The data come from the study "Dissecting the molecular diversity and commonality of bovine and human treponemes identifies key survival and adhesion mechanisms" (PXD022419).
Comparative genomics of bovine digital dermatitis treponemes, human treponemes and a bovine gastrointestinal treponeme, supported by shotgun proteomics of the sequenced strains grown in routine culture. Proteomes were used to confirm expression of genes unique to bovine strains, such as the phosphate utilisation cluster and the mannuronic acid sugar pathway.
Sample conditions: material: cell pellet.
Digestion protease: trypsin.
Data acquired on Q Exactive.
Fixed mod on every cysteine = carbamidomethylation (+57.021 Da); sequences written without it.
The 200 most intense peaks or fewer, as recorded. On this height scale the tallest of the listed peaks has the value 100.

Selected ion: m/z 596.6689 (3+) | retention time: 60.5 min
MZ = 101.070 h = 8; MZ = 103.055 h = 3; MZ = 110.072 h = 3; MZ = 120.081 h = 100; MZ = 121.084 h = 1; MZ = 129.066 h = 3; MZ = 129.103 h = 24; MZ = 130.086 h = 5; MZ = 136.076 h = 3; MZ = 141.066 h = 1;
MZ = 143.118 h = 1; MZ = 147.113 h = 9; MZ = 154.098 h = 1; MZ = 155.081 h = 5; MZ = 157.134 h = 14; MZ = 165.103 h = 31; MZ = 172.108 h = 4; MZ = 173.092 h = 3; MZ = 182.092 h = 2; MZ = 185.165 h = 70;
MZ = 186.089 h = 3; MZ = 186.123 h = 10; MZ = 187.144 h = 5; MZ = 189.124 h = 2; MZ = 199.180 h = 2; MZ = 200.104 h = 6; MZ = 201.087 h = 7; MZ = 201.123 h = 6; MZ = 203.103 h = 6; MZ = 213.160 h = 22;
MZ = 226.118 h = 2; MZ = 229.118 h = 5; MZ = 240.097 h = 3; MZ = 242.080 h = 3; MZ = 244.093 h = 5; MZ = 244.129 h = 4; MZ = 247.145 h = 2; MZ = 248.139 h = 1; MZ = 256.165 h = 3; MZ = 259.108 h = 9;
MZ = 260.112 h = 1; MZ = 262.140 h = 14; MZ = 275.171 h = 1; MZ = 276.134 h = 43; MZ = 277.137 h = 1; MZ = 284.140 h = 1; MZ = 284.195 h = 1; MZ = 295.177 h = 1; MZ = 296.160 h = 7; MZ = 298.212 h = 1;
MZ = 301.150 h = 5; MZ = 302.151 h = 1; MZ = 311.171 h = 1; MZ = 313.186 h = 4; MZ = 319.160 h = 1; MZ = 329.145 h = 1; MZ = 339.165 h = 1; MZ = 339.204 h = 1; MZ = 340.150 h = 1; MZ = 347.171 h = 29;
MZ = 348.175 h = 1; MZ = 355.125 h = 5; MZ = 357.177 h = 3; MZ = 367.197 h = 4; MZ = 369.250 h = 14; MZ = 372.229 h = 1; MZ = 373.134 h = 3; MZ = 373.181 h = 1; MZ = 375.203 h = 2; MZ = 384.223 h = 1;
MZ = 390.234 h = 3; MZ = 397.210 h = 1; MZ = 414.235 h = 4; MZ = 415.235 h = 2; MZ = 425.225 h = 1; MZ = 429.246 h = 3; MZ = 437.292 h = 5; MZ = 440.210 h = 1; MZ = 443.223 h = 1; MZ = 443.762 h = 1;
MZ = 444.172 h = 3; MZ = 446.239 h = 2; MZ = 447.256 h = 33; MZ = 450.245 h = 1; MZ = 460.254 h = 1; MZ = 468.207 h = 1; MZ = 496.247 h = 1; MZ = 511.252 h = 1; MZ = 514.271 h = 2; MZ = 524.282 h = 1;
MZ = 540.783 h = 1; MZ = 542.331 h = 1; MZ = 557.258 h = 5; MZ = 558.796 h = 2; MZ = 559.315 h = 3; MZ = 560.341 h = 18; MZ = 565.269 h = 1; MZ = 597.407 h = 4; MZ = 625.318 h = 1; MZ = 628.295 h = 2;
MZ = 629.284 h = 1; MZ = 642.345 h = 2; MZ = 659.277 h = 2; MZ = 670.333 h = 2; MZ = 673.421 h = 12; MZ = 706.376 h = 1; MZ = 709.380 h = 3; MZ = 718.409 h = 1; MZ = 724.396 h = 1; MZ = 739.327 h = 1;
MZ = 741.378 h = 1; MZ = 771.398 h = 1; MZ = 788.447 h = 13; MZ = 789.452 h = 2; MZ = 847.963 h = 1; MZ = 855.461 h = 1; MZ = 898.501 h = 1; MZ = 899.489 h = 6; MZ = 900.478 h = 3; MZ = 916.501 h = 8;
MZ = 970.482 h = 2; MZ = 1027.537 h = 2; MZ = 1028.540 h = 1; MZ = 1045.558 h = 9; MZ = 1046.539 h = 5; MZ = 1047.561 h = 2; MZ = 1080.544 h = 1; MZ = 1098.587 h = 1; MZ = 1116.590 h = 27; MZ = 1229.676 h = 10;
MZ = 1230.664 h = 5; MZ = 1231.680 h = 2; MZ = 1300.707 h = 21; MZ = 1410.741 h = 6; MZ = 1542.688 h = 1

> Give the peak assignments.
147.113 → y_1
262.140 → y_2
390.234 → y_3
447.256 → y_4
560.341 → y_5
673.421 → y_6
788.447 → y_7
916.501 → y_8
1045.558 → y_9
1116.590 → y_10
558.796 → y_10++
1229.676 → y_11
1300.707 → y_12
213.160 → b_2
129.103 → y_1-H2O
130.086 → y_1-NH3
244.129 → y_2-H2O
372.229 → y_3-H2O
429.246 → y_4-H2O
542.331 → y_5-H2O
898.501 → y_8-H2O
899.489 → y_8-NH3
450.245 → y_8-NH3++
1027.537 → y_9-H2O
514.271 → y_9-H2O++
1098.587 → y_10-H2O
642.345 → y_12-NH3++
1410.741 → y_13-H2O
706.376 → y_13-NH3++
855.461 → b_8-NH3
185.165 → a_2
172.108 → int. QA-CO
173.092 → int. AE-CO
186.123 → int. GK
200.104 → int. QA
201.087 → int. AE
201.123 → int. DL-CO
229.118 → int. DL
244.093 → int. QD
247.145 → int. VF
248.139 → int. FQ-CO
256.165 → int. ALA
276.134 → int. FQ
284.195 → int. LLG
301.150 → int. GKD
313.186 → int. QAL
329.145 → int. AEQ
347.171 → int. FQA
355.125 → int. EQD-H2O
357.177 → int. QDL
373.134 → int. EQD
375.203 → int. VFQ
384.223 → int. QALA
414.235 → int. LGKD
444.172 → int. AEQD
446.239 → int. VFQA
460.254 → int. FQAL
101.070 → immonium Q
120.081 → immonium F
121.084 → immonium F iso1
277.137 → int. FQ iso1
302.151 → int. GKD iso1
348.175 → int. FQA iso1
415.235 → int. LGKD iso1
789.452 → y_7 iso1
1028.540 → y_9-H2O iso1

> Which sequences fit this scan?
LVFQALAEQDLLGKDK, very strong

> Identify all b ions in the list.
b2.

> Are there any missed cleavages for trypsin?
missed=1; after K14.